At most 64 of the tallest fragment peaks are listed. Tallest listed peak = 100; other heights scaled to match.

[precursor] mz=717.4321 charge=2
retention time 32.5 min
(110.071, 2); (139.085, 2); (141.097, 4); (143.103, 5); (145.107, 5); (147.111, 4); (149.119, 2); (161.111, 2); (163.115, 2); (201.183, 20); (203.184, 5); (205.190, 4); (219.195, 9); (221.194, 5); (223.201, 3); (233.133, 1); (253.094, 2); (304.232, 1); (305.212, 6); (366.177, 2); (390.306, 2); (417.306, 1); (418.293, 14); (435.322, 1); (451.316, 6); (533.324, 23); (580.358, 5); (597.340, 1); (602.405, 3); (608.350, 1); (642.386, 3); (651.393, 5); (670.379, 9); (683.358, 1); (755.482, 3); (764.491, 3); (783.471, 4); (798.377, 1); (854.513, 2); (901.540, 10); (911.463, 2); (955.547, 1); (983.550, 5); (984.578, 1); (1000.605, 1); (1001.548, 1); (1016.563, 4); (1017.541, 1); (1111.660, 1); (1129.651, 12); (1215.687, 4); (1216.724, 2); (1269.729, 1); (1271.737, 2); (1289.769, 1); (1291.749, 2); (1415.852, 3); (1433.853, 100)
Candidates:
1. [iTRAQ8plex]-LDHLAEK[iTRAQ8plex]: 0.99
Molecular formula: C50[13C]14H108N16[15N]2O18; Calculated monoisotopic mass: 1432.8499 Da; Precursor mass error: -0.2 ppm; Intensity explained: 63%; Bond coverage: 6 of 6; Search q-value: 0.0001; Order not fixed by the main ion series: none
Fragment assignments: parent 1433.853 | b(2) 533.324 | b(1) 418.293 | y(5) 901.540 | b(3) 670.379 | tag ion 305.212 | y(1) 451.316 | b(6) 983.550 | y(2) 580.358 | y(3) 651.393 | y(6) 1016.563 | b(4) 783.471 | y(4) 764.491 | a(3) 642.386 | b(5) 854.513 | imm H 110.071 | internal-DHL 366.177 | a(1) 390.306 | a(6) 955.547

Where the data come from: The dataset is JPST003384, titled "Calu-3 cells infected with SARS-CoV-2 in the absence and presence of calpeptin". Source species: Homo sapiens. The sample: strain: Calu-3; material: cells. Digestion protease: trypsin. Spectra were acquired on TripleTOF 5600.